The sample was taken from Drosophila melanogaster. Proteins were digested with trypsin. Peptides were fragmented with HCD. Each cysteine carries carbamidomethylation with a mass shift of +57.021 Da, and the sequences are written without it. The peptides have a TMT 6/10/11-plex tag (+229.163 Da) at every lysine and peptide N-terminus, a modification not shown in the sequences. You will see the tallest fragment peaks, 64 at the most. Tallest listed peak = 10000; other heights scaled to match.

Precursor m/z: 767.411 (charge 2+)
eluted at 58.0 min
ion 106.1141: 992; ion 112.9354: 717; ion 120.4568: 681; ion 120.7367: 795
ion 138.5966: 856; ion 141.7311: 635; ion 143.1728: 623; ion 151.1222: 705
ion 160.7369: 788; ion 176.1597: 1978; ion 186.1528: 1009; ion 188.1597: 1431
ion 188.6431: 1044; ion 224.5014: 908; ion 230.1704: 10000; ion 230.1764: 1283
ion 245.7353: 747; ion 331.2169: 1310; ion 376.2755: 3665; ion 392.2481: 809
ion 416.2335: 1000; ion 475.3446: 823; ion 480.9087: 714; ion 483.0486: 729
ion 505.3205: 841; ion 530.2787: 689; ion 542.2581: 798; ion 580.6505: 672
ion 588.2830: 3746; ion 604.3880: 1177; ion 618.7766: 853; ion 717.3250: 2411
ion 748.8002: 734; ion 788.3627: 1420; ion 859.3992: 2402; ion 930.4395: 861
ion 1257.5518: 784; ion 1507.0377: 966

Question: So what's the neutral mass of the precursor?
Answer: 1532.807 Da; that is (m/z − 1.00728) times 2.

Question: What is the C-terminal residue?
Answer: K, that is, lysine.

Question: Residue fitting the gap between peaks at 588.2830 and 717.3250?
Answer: The spacing comes out at 129.0420. That corresponds to glutamate (E), residue mass 129.0426.

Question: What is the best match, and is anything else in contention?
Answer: EGGDEAAAVEK
Confidence: 99%

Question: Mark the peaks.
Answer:
m/z 230.17: intact tag
m/z 331.22: a1
m/z 376.28: y1
m/z 416.23: b2
m/z 505.32: y2
m/z 588.28: b4
m/z 604.39: y3
m/z 717.33: b5
m/z 788.36: b6
m/z 859.40: b7
m/z 930.44: b8

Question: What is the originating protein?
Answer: A-kinase anchor protein 200 (Akap200, Q9VLL3), residues 52 to 62.

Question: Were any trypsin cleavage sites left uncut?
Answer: The peptide contains none.